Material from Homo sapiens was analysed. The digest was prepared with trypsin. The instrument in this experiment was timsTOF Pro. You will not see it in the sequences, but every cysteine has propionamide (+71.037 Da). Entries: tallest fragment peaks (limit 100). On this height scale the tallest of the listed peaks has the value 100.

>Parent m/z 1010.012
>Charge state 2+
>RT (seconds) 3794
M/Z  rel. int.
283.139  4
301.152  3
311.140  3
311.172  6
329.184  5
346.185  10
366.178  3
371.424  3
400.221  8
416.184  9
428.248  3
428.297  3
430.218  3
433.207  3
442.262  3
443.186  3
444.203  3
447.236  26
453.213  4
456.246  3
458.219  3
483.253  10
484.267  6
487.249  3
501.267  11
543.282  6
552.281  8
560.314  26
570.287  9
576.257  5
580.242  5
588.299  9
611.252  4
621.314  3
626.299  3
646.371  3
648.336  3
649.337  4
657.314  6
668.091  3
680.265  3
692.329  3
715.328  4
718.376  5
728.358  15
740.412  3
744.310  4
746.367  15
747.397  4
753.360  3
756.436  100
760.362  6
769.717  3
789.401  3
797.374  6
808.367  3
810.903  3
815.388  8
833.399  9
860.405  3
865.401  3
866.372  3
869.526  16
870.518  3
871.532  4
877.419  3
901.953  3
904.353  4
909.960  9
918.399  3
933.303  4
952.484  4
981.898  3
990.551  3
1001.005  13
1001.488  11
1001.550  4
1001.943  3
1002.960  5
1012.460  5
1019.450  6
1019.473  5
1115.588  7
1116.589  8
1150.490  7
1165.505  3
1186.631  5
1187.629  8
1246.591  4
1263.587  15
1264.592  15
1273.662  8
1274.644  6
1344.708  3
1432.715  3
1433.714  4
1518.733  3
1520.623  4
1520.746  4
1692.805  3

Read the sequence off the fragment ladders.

At charge 2+, a precursor m/z of 1010.012 gives a neutral mass of 2018.009 Da.

y series, C-terminal end first, starting from the mass of water plus a proton (19.018):
y ion 346.185: +327.167 = unidentified residues
y ion 447.236: +101.051 = T
y ion 560.314: +113.078 = L/I
y ion 756.436: +196.122 = possibly P + V
y ion 869.526: +113.090 = L/I
y ion 1115.588: +246.062 = possibly D + M
y ion 1186.631: +71.043 = A
y ion 1273.662: +87.031 = S
y ion 1344.708: +71.046 = A
Going from the last y ion to the whole peptide (MH+): 674.31 = unidentified residues

Here is the b series, read from the N-terminus and starting from a proton (1.007):
b ion 329.184: +328.177 = unidentified residues
b ion 400.221: +71.037 = A
b ion 501.267: +101.046 = T
b ion 588.299: +87.032 = S
b ion 746.367: +158.068 = possibly A + S, or G + T
b ion 833.399: +87.032 = S
b ion 1019.473: +186.074 = possibly W, or A + D, or E + G
b ion 1263.587: +244.114 = possibly F + P, or L/I + M

Joining the ladders at b 588.299 and y 1344.708: 87.02 = S
Joining the ladders at b 1019.473 and y 1115.588: 115.04 = D
Joining the ladders at b 1019.473 and y 869.526: 131.02 = M

That gives <gap 328.177>ATSSASADML<gap 196.122>LT<gap 327.167>; these steps do not settle the rest. I and L are not distinguished.

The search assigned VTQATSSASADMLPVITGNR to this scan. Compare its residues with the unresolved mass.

328.177: VTQ, 328.175 by calculation
196.122: PV, 196.121 by calculation
327.167: GNR, 327.166 by calculation
The peptide's calculated mass is 2018.010 Da.

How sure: firm
Peak labels:
283.139  TQA-H2O internal
301.152  TQA internal
311.172  b3-H2O
329.184  b3
346.185  y3
400.221  b4
447.236  y4
483.253  b5-H2O
501.267  b5
543.282  y5-NH3
560.314  y5
570.287  b6-H2O
588.299  b6
657.314  b7-H2O
718.376  a8
728.358  b8-H2O
746.367  b8
756.436  y7
815.388  b9-H2O
833.399  b9
869.526  y8
909.960  y18²⁺
1001.005  precursor-H2O²⁺
1001.488  precursor-NH3²⁺
1019.473  b11
1115.588  y10
1116.589  y10 isotope
1150.490  b12
1186.631  y11
1263.587  b13
1264.592  b13 isotope
1273.662  y12
1344.708  y13
1518.733  y15